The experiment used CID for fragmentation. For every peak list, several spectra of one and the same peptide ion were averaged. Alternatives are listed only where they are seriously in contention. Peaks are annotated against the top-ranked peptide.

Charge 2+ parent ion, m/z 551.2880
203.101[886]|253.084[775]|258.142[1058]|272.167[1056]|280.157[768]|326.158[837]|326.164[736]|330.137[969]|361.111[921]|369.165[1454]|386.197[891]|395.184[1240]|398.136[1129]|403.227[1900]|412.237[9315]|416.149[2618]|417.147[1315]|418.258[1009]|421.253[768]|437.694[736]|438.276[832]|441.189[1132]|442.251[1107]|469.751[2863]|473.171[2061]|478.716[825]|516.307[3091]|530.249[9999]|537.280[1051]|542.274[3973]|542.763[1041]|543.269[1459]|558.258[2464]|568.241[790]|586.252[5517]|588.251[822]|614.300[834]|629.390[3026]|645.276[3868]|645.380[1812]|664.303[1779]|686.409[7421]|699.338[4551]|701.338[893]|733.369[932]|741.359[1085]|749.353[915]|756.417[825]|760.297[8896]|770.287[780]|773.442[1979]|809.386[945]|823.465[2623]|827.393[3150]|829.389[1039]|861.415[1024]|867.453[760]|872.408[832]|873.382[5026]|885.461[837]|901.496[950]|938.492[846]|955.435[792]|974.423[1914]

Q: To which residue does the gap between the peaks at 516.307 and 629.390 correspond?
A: It works out to 113.083, which fits leucine or isoleucine (L/I) (residue mass 113.084).

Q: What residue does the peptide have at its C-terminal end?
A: Lysine, K.

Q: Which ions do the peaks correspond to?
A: y3 = 403.227; y4 = 516.307; y5 = 629.390; y6 = 686.409; y7 = 823.465; y7^2+ = 412.237; y8 = 938.492; y8^2+ = 469.751; b3 = 416.149; b4 = 473.171; b5 = 586.252; b6 = 699.338; b7 = 827.393; y2-NH3 = 258.142; y3-NH3 = 386.197; b3-H2O = 398.136; b5-H2O = 568.241; b7-H2O = 809.386; a5 = 558.258; precursor-H2O^2+ = 542.274; precursor-NH3^2+ = 542.763; int HGIL = 421.253; b3 isotope = 417.147

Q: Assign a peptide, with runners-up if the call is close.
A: YDHGILQQK
Estimated probability: 99%